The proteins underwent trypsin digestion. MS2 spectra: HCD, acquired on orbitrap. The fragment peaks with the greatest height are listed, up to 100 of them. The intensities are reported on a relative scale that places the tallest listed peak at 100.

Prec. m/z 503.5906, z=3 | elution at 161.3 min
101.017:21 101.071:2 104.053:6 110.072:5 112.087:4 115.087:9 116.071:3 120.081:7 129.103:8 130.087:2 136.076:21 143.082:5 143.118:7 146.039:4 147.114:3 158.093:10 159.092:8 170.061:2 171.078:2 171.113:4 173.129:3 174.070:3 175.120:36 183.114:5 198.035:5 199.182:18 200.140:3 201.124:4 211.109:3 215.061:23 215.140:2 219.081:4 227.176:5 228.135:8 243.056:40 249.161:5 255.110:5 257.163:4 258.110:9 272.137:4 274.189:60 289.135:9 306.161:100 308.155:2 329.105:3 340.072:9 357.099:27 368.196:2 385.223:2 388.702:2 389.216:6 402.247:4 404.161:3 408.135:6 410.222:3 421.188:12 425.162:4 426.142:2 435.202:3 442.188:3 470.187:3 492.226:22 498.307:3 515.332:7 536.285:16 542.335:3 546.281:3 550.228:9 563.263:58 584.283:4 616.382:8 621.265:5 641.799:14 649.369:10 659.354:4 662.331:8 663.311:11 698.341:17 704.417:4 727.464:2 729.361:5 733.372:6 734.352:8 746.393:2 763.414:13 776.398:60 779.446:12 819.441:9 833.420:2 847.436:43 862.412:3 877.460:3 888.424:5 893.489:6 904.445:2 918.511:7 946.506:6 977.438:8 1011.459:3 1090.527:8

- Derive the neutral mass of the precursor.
  Take the m/z, subtract 1.00728, multiply what remains by 3, and you get 1507.750 Da.

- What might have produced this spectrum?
  LLDRYDAVAADMR
Confidence: confident, 99%

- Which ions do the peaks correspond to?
  104.053 immonium M; 112.087 immonium R-NH3; 115.087 internal AA-CO; 136.076 immonium Y; 143.082 internal AA; 143.118 internal AV-CO; 158.093 y1-NH3; 171.113 internal AV; 175.120 y1; 199.182 a2; 227.176 b2; 258.110 internal AAD; 272.137 internal DR; 289.135 y2-NH3; 306.161 y2; 385.223 internal LDR; 388.702 b6++; 404.161 y3-NH3; 421.188 y3; 435.202 internal DRY; 492.226 y4; 498.307 b4; 536.285 b10-NH3++; 550.228 internal DRYD; 563.263 y5; 584.283 y10++; 641.799 y11++; 662.331 y6; 698.341 y12++; 733.372 y7; 776.398 b6; 819.441 a7; 847.436 b7; 918.511 a8; 946.506 b8; 1011.459 y9

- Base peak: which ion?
  m/z 306.161 is identified as y2, representing the last 2 residues (MR), charge 1+.

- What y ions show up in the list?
  y1, y2, y3, y4, y5, y6, y7, y9, y10, y11 and y12.